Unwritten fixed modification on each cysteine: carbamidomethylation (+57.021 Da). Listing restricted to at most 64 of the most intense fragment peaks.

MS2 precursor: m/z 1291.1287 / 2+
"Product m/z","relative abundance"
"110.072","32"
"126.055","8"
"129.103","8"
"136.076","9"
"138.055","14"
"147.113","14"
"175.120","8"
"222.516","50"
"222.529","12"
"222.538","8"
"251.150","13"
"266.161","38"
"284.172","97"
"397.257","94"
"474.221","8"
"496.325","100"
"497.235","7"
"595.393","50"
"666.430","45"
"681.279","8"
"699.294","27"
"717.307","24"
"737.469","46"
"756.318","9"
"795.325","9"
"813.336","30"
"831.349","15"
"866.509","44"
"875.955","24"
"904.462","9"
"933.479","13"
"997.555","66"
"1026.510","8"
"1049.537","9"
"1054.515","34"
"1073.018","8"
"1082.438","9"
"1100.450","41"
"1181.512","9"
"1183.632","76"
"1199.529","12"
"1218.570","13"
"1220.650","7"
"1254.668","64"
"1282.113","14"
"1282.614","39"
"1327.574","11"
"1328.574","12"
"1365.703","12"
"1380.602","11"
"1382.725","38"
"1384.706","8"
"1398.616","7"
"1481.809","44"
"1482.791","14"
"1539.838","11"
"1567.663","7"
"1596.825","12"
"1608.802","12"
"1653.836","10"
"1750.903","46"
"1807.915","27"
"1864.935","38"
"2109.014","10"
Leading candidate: LGTSDGGEGGPGDVQAWMEAAVVIHK [0.90]
PTMs: none
Molecular formula: C111H173N31O38S
Precursor error: +5.8 ppm
Matched intensity: 85%
Cleavages seen: 19 of 25
Protein: Barttin (BSND, Q8WZ55)
Position in protein: 141-166
Organism: Homo sapiens
Neutral mass: 2580.243 Da
Stretches of unproven order: L1-D5, G6-E8
Peak annotations: 496.33 y4, 284.17 y2, 397.26 y3, 1183.63 y10, 997.56 y9, 1254.67 y11, 595.39 y5, 737.47 y7, 1750.90 y16, 666.43 y6, 1481.81 y13, 866.51 y8, 1100.45 b13, 1282.61 prec-NH3^2, 266.16 y2-H2O, 1864.94 y18, 1382.73 y12, 1054.52 y21^2, 110.07 H immonium, 813.34 b10-H2O, 699.29 b8-H2O, 1807.92 y17, 875.96 y16^2, 717.31 b8, 831.35 b10, 147.11 y1, 1282.11 prec-H2O^2, 251.15 int. IH, 1199.53 b14, 1365.70 y12-NH3, 1328.57 b15+i, 1596.83 y14, 1380.60 b16-H2O, 1327.57 b15, 1653.84 y15, 1082.44 b13-H2O, 904.46 y17^2, 1181.51 b14-H2O, 756.32 b9-H2O, 129.10 y1-H2O, 474.22 b5, 1398.62 b16, 497.24 int. PGDVQ, 1567.66 b17-NH3

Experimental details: In terms of species, the sample is from Homo sapiens. The sample: material: kidney tissue; method: LC-MS/MS, Q Exactive HF. Cleaved with trypsin. How were the ions fragmented? By HCD.